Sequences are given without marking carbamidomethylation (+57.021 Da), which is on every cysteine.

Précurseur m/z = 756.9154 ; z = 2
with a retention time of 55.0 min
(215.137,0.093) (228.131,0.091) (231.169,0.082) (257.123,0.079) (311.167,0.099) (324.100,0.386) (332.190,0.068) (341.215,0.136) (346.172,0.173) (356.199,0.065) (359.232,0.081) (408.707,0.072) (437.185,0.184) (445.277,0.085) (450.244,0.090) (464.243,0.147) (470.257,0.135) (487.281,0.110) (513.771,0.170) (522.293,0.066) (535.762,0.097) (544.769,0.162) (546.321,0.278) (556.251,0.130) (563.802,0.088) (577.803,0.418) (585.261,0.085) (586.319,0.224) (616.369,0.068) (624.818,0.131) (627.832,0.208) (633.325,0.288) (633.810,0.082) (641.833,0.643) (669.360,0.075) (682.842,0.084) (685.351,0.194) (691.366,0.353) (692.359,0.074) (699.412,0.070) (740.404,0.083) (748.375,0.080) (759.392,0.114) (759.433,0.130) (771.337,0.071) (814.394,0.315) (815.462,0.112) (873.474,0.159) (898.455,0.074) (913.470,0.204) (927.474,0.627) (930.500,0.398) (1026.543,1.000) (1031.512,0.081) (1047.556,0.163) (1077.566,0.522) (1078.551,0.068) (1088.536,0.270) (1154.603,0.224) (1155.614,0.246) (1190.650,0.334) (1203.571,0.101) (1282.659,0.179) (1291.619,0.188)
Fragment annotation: y2+ +VL = 231.17 | y3+ +Q = 359.23 | y4+ +Q = 487.28 | b6+ = 685.35 | b7+ +E = 814.39 | b8+ +L = 927.47 | b8++ = 464.24 | b9+ +V = 1026.54 | b9++ = 513.77 | b10+ +Q = 1154.60 | b10++ = 577.80 | b11+ +Q = 1282.66 | b11++ = 641.83 | b12++ +V = 691.37 | y3-H2O+ = 341.22 | y4-NH3+ = 470.26 | b11-NH3++ = 633.33 | int QQ = 257.12 | b10+ isotope = 1155.61
First choice: KPTETQELVQQVL
Conf.: very strong, 99%
Mods: none
Chemical formula: C66H113N17O23
Calculated monoisotopic mass: 1511.8195 Da
Share of listed intensity explained: 46%
Bond coverage: 7 of 12
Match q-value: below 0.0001
Cleavage: one end was not made by the enzyme

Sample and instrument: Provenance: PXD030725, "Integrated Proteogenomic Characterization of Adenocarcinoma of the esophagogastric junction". The specimen is from Homo sapiens. Recorded for this sample: material: esophagogastric junction tissue. Enzymatic digestion was performed using trypsin. Spectrometer: autoflex.